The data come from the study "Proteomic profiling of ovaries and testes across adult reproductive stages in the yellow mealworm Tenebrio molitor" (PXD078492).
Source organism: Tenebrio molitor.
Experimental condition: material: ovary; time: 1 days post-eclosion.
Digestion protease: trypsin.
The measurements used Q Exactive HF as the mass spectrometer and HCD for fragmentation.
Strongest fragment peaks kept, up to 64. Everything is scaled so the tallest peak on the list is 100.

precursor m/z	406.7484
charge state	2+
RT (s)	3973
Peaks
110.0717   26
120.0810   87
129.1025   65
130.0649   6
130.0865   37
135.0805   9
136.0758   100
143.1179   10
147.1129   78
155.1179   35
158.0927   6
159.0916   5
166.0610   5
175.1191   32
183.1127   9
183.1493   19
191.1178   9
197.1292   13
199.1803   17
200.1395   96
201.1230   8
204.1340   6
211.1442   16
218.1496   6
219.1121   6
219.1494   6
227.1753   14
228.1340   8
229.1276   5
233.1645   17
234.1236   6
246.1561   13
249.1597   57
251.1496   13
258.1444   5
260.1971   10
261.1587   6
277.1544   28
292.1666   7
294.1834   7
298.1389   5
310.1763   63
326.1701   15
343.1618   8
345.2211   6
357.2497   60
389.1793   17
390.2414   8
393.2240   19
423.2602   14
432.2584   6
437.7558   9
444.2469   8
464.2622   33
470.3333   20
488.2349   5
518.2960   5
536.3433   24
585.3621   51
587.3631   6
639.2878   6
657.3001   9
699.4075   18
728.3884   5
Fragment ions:
- 129.1025: y1-H2O
- 130.0865: y1-NH3
- 147.1129: y1
- 200.1395: a2
- 228.1340: b2
- 260.1971: y2
- 326.1701: internal LDP
- 343.1618: internal NLD
- 357.2497: y3
- 585.3621: y5
- 699.4075: y6
Peptide: LNLDPLK (confidence 75%)
Precursor neutral mass: 811.482 Da